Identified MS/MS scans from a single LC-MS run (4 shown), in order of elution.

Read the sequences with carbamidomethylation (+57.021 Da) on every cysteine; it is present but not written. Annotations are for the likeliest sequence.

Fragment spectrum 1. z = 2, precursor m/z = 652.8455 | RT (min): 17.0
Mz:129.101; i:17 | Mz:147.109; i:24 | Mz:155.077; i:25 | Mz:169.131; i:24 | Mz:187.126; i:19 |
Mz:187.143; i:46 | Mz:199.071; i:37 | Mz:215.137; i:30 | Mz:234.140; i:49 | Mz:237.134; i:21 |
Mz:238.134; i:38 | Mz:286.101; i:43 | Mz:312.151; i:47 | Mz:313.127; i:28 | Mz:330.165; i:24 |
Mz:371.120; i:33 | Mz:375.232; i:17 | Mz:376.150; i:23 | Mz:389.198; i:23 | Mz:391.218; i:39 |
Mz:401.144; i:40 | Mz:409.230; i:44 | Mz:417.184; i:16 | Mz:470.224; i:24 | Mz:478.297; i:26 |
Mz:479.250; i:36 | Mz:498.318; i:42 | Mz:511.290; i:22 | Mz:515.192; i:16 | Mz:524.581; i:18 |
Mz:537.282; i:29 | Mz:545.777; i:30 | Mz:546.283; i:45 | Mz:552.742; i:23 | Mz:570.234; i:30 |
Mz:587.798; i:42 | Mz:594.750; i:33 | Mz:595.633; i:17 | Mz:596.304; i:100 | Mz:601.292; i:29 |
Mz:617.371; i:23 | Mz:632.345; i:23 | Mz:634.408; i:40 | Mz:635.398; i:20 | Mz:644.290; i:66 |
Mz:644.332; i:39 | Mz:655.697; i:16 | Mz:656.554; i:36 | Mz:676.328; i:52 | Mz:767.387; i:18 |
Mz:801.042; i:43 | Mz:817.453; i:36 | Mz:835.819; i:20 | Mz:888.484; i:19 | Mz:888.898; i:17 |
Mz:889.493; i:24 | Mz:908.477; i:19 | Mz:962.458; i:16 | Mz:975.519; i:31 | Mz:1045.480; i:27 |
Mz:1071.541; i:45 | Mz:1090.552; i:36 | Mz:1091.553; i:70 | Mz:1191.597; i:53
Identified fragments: y1+ +K at 147.109 | y2+ +S at 234.140 | y7+ at 817.453 | y7++ at 409.230 | y8+ +A at 888.484 | y9+ +S at 975.519 | y10+ +D at 1090.552 | y10++ at 545.777 | y11+ +T at 1191.597 | y11++ at 596.304 | b2+ +IT at 215.137 | b3+ +D at 330.165 | b9+ at 908.477 | b10+ +Y at 1071.541 | y1-H2O+ at 129.101 | b3-H2O+ at 312.151 | b5-H2O+ at 470.224 | b8-H2O++ at 389.198 | a2+ at 187.143 | precursor-NH3++ at 644.332
Call: ITDSAGHILYSK
Probability: 99%
Also possible: n/a
Calculated mass: 1303.6772 Da
Explained intensity: 36%
Bond coverage: 8 of 11
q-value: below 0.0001

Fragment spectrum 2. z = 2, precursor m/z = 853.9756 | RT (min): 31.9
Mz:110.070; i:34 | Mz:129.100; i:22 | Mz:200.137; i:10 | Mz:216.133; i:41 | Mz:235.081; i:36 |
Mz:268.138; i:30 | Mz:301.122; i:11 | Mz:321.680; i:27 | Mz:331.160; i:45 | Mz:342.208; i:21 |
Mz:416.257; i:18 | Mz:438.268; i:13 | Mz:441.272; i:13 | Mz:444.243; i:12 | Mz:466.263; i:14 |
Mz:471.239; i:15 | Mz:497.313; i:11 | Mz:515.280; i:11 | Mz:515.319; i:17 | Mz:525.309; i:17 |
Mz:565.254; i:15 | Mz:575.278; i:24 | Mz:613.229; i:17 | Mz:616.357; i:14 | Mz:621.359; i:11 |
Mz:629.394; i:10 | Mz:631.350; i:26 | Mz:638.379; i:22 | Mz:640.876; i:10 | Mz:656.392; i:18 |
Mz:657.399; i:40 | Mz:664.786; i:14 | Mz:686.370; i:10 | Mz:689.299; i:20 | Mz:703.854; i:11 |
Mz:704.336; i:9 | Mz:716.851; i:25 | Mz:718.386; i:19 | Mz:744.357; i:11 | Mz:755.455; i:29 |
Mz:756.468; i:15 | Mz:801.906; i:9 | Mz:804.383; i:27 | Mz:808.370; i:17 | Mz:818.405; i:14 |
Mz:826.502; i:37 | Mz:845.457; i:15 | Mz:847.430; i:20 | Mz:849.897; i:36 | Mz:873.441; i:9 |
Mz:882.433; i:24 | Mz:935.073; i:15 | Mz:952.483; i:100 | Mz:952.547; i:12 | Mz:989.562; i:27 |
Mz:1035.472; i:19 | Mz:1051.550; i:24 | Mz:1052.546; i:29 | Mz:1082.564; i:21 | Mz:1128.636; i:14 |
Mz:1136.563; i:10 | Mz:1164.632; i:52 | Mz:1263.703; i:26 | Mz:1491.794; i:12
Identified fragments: y6+ at 631.350 | y7+ +S at 718.386 | y9+ +AY at 952.483 | y10+ +V at 1051.550 | y11+ +L at 1164.632 | y12+ +V at 1263.703 | b2+ +SK at 216.133 | b3+ +D at 331.160 | b4+ +I at 444.243 | b6+ +VL at 656.392 | b7+ +V at 755.455 | b8+ +A at 826.502 | b9+ +Y at 989.562 | b6-H2O+ at 638.379 | precursor-NH3++ at 845.457 | int(DIVL) at 441.272 | y10+ isotope at 1052.546
Call: SKDIVLVAYSALGSQR
Probability: 99%
Also possible: n/a
Calculated mass: 1705.9363 Da
Explained intensity: 39%
Bond coverage: 9 of 15
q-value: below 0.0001

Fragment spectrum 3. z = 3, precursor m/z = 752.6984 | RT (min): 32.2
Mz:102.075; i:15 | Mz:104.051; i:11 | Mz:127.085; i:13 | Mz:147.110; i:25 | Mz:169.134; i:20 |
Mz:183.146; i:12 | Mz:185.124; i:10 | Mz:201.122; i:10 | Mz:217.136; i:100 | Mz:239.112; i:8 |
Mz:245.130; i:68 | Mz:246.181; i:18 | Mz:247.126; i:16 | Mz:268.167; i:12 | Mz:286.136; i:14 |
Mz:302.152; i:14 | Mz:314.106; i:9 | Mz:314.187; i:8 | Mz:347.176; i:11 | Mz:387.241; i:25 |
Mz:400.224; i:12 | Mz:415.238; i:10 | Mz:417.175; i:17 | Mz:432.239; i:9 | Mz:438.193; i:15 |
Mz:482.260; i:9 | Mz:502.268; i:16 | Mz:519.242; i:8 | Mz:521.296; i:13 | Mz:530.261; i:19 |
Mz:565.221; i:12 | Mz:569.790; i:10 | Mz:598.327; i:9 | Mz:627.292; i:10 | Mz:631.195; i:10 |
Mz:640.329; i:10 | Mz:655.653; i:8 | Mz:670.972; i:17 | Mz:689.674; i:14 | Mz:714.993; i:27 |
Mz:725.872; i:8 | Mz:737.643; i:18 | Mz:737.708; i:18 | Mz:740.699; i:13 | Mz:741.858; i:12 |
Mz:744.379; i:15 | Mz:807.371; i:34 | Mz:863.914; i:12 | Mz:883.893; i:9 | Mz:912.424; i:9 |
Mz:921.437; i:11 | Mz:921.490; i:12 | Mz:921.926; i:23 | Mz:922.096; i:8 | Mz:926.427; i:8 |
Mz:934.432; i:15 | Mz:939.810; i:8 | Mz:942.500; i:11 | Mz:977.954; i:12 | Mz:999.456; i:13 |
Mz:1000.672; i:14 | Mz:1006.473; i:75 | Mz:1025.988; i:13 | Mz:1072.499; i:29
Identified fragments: y2+ +VK at 246.181 | y9++ at 519.242 | y15++ at 807.371 | y16++ +L at 863.914 | y17++ +D at 921.437 | y18++ +L at 977.954 | y19++ +G at 1006.473 | b2+ +IM at 245.130 | b3+ +G at 302.152 | b4+ +L at 415.238 | b5+ +D at 530.261 | y17-H2O++ at 912.424 | a2+ at 217.136 | a4+ at 387.241 | a5+ at 502.268 | imm M at 104.051
Call: IMGLDLPDGGHLTHGYMSDVK
Probability: 90%
Also possible: n/a
Calculated mass: 2255.0715 Da
Explained intensity: 41%
Bond coverage: 7 of 20
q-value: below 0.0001

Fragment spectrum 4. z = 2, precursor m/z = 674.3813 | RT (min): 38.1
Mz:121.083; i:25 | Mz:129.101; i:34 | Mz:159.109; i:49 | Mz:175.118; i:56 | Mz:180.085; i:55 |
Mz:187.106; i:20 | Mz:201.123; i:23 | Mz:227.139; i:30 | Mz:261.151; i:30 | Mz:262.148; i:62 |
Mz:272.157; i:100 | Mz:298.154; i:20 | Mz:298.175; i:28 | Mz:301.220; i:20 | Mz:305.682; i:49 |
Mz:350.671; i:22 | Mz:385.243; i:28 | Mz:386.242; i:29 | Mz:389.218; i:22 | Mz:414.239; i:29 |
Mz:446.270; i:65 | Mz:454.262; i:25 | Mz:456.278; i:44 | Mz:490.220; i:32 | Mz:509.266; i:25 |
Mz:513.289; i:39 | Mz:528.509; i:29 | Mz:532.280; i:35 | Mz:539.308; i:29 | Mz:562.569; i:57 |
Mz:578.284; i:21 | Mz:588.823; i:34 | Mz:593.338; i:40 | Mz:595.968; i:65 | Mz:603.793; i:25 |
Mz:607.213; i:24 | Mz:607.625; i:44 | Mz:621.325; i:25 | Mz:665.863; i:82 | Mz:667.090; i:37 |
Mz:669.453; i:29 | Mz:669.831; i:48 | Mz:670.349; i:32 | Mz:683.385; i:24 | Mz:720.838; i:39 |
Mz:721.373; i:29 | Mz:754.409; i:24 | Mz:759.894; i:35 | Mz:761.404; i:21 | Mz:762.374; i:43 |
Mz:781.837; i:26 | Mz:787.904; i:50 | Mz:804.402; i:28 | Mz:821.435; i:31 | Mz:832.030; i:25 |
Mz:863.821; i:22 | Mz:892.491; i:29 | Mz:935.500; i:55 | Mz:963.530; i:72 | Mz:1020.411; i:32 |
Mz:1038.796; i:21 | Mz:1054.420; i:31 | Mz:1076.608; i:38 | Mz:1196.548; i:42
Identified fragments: y2+ +NK at 261.151 | y6+ at 621.325 | y8+ +VT at 821.435 | y9+ +A at 892.491 | y10+ +A at 963.530 | y11+ +I at 1076.608 | b3+ +TGI at 272.157 | b4+ +I at 385.243 | b5+ +A at 456.278 | y1-H2O+ at 129.101 | precursor-NH3++ at 665.863
Call: TGIIAAVTAFAANK
Probability: 90%
Also possible: n/a
Calculated mass: 1346.7558 Da
Explained intensity: 22%
Bond coverage: 6 of 13
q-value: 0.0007

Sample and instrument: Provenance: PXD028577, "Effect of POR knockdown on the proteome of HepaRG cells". The analysed material came from Homo sapiens. Experimental condition: strain: HepaRG; material: differentiated HepaRG cells. Cleaved with trypsin. Instrument for these spectra: 6550 iFunnel Q-TOF LC/MS.